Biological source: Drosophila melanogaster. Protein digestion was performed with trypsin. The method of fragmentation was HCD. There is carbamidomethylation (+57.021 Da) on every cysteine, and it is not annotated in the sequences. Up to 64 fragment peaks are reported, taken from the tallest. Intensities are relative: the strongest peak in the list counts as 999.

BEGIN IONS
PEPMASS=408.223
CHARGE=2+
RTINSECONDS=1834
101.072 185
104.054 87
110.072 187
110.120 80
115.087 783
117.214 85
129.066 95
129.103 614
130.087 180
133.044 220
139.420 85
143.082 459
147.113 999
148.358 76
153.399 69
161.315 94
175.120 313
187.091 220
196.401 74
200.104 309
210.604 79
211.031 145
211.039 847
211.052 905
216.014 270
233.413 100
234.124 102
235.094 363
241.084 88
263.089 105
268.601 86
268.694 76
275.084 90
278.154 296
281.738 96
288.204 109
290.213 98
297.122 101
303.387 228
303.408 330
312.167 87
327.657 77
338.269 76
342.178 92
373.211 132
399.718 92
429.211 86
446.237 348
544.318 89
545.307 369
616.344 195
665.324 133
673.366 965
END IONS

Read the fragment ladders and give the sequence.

Given a precursor m/z of 408.223 and a charge of 2+, the neutral mass equals 814.431 Da.

From a start of water plus a proton (19.018), the y ions read from the C-terminal end:
y1 147.113: +128.095 = K
y(n) 446.237: +299.124 = an unresolved gap
y(n) 545.307: +99.070 = V
y(n) 616.344: +71.037 = A
y(n) 673.366: +57.022 = G
Going from the last y ion to the whole peptide (MH+): 142.07 = tentatively A + A

The b-ion series, read from the N-terminus, with a start of 1.007 (one proton):
b2 143.082: +142.075 = tentatively A + A
b3 200.104: +57.022 = G

Reading, N- to C-terminus: {142.075}GAV{299.124}K (unresolved stretches are given as masses).

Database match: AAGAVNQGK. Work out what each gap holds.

142.075 = AA (calculated 142.074)
299.124 = NQG (calculated 299.123)
The peptide's calculated mass is 814.430 Da.

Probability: 99%
Annotation:
y1+: 147.113
y4+: 446.237
y5+: 545.307
y6+: 616.344
y7+: 673.366
b2+: 143.082
b3+: 200.104
y1-H2O+: 129.103
y1-NH3+: 130.087
y4-NH3+: 429.211
a2+: 115.087
internal VNQ: 342.178
Q immonium: 101.072